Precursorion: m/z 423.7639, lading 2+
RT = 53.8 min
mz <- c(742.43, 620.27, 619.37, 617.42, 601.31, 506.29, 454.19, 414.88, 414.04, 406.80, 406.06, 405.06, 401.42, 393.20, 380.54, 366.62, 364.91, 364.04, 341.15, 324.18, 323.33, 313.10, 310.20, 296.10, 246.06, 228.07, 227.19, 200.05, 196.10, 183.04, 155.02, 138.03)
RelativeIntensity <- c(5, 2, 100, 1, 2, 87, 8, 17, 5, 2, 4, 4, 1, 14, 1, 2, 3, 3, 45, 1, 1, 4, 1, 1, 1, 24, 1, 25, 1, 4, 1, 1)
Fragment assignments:
- a2, 200.05
- b2, 228.07
- y2, 246.06
- a3, 313.10
- b3-NH3, 324.18
- b3, 341.15
- y6^2+, 366.62
- y3, 393.20
- precursor-H2O^2+, 414.88
- b4, 454.19
- y4, 506.29
- y5, 619.37
- y5 13C, 620.27
ID: NLIIFAR
Confidence in the match: 50%
Close rivals: NLILFAR 50%
The sequence fits with Ile and with Leu.
Precursor neutral mass: 845.513 Da

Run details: Digestion: trypsin. Acquisition: CID on LTQ Orbitrap Velos. Expect fragment mass errors of up to 0.5 m/z.